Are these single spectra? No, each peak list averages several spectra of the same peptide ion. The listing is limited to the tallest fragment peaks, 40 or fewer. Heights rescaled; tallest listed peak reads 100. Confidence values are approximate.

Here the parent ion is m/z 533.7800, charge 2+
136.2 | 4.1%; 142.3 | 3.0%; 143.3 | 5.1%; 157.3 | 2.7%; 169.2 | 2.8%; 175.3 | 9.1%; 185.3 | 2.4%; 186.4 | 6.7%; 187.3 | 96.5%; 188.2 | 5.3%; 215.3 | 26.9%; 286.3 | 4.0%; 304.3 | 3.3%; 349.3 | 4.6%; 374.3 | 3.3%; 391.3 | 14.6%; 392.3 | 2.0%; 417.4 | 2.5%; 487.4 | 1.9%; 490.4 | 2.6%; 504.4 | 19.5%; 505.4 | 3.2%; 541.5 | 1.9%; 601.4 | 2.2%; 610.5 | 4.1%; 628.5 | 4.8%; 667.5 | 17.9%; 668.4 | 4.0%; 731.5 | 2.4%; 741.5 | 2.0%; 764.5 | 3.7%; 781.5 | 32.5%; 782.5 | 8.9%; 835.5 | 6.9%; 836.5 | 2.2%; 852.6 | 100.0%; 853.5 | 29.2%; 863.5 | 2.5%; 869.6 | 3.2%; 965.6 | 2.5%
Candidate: TLANYLSER
Probability: 0.99
Modifications: none; Elemental formula: C46H75N13O16; Bond coverage: 8 of 8
Marked peaks:
136.2 → Y immonium
157.3 → y1-H2O
175.3 → y1
187.3 → a2
215.3 → b2
304.3 → y2
374.3 → y3-NH3
391.3 → y3
392.3 → y3 isotope
487.4 → y4-NH3
504.4 → y4
505.4 → y4 isotope
667.5 → y5
668.4 → y5 isotope
764.5 → y6-NH3
781.5 → y6
782.5 → y6 isotope
835.5 → y7-NH3
836.5 → y7-NH3 isotope
852.6 → y7
853.5 → y7 isotope
965.6 → y8

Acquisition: Organism: Zea mays. Precursors were fragmented using HCD. Expect fragment mass errors of up to 0.5 m/z.